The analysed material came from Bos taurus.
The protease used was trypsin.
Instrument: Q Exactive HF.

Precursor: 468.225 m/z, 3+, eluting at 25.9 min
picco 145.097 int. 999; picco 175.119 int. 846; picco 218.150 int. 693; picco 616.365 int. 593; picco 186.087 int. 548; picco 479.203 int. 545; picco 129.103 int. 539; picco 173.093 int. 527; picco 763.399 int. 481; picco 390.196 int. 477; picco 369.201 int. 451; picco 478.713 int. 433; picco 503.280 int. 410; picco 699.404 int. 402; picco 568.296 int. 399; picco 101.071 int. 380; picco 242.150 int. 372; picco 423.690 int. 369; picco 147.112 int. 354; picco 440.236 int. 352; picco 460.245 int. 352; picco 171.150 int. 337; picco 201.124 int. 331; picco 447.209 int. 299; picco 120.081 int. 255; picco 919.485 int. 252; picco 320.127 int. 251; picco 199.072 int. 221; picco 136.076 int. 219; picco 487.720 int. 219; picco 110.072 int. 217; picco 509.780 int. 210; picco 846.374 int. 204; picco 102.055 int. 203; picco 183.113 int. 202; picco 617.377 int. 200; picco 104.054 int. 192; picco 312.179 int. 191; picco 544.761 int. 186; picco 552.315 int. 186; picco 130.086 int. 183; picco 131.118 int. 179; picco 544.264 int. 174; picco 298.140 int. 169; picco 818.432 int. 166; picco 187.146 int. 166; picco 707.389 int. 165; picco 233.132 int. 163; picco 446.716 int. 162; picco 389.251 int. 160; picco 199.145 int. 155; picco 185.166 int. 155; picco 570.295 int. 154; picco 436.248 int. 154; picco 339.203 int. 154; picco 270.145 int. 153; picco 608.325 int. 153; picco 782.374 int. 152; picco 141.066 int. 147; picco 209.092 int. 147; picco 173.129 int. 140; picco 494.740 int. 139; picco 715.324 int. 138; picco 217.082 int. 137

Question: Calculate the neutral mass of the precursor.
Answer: The m/z less the proton mass (1.00728), all multiplied by 3, is 1401.653 Da.

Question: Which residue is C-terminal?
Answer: Arginine, written R.

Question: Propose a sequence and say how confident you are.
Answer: ESVLQMM[+15.9949]QAGHR - 85% or ESVLQM[+15.9949]MQAGHR - 10%

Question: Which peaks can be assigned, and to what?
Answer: 175.119 [y1 +R], 312.179 [y2 +H], 369.201 [y3 +G], 440.236 [y4 +A], 568.296 [y5 +Q], 715.324 [y6 +M[+15.9949]], 846.374 [y7 +M], 423.690 [y7²⁺], 487.720 [y8²⁺ +Q], 544.264 [y9²⁺ +L], 217.082 [b2 +ES], 782.374 [y7-CH4SO], 479.203 [y8-NH3²⁺], 199.072 [b2-H2O], 298.140 [b3-H2O], 102.055 [a1], 101.071 [imm(Q)], 104.054 [imm(M)], 110.072 [imm(H)], 544.761 [y9²⁺+i]